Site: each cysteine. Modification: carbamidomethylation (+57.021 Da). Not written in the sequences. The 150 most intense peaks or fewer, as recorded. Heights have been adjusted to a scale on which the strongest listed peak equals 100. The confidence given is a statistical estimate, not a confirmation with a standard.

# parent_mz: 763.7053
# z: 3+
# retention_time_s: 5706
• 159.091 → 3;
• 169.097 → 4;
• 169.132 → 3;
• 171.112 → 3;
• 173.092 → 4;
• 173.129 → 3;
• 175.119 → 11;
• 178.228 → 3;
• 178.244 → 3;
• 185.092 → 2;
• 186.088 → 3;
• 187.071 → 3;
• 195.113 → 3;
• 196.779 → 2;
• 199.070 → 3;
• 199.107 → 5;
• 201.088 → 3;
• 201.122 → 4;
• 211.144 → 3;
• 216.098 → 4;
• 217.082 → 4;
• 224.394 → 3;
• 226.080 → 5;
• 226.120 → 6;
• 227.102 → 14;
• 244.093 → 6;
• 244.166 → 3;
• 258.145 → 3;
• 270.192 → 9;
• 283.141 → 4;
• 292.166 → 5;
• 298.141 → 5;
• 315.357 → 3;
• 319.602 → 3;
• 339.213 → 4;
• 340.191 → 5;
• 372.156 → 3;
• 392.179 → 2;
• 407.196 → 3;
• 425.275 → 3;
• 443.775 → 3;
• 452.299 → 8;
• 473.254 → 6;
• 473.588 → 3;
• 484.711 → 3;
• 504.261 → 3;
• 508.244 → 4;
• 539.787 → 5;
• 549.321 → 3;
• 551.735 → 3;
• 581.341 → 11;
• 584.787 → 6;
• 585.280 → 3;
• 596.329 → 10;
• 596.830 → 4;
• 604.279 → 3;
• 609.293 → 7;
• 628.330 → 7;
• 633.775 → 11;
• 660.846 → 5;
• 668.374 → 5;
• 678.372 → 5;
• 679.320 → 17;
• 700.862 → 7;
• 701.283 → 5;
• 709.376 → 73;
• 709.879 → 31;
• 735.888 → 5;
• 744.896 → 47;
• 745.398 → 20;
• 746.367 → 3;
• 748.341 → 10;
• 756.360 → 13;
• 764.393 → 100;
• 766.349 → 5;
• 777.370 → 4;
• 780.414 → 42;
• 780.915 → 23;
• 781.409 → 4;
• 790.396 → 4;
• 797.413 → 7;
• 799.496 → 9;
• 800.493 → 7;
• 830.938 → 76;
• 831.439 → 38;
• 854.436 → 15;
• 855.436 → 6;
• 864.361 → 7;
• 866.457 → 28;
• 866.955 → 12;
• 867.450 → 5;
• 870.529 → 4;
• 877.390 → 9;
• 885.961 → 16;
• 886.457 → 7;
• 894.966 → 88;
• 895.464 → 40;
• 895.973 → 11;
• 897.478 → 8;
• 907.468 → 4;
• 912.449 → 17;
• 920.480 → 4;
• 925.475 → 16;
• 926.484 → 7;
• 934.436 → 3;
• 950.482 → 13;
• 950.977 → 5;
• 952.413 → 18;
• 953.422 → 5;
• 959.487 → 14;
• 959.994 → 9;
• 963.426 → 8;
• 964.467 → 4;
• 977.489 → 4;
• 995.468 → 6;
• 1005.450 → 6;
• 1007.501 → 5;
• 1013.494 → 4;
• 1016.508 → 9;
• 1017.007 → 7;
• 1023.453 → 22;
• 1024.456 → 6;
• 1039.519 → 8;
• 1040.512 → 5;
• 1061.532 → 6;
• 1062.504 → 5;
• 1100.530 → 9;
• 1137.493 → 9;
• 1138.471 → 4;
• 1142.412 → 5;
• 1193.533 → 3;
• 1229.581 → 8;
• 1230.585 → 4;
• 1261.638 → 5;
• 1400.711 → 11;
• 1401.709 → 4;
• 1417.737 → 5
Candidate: EGANEGATAAPELSALEEAFRR
P(correct): 99%
Chemical formula: C96H153N29O36 | Calculated mass: 2288.1033 Da | Error: -4.0 ppm | Share of listed intensity explained: 56% | Protein match: Tubulin polymerization-promoting protein (Tppp, Q7TQD2) | Location: 35-56 | Taxon: Mus musculus | Measured neutral mass: 2288.094 Da | Cleavage: one end was not made by the enzyme
Ion assignments: 169.097 is AP internal, 173.092 is AT internal, 173.129 is LS-CO internal, 175.119 is y1, 186.088 is AN internal, 187.071 is b2, 199.107 is PE-CO internal, 201.088 is EA internal, 201.122 is LS internal, 216.098 is NE-CO internal, 227.102 is PE internal, 244.093 is NE internal, 298.141 is APE internal, 372.156 is b4, 504.261 is EAFR internal, 539.787 is y9++, 549.321 is y4, 596.329 is y10++, 596.830 is y10++ M+1, 660.846 is y11++, 678.372 is y5, 700.862 is y12-NH3++, 709.376 is y12++, 709.879 is y12++ M+1, 735.888 is y13-H2O++, 744.896 is y13++, 745.398 is y13++ M+1, 780.414 is y14++, 780.915 is y14++ M+1, 830.938 is y15++, 831.439 is y15++ M+1, 866.457 is y16++, 866.955 is y16++ M+1, 867.450 is y16++ M+2, 885.961 is y17-H2O++, 886.457 is y17-H2O++ M+1, 894.966 is y17++, 895.464 is y17++ M+1, 895.973 is y17++ M+2, 950.482 is y18-H2O++, 950.977 is y18-H2O++ M+1, 959.487 is y18++, 959.994 is y18++ M+1, 1007.501 is y19-H2O++, 1016.508 is y19++, 1017.007 is y19++ M+1, 1061.532 is y9-NH3, 1193.533 is b13-H2O, 1400.711 is y12-NH3, 1401.709 is y12-NH3 M+1, 1417.737 is y12

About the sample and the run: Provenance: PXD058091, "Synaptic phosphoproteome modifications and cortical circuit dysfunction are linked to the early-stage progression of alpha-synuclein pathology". The origin of the sample is Mus musculus. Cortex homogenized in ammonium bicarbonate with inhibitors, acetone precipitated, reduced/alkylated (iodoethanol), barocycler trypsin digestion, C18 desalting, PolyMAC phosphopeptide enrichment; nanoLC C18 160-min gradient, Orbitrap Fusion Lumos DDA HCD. Recorded for this sample: strain: C57; material: sensorimotor cortex homogenate; treatment: monomeric alpha-synuclein (control); time: 3 months post-injection; extract: phosphopeptide enrichment (PolyMAC). Protease for the digest: trypsin. The spectra come from Orbitrap Fusion Lumos, and fragmentation was by HCD.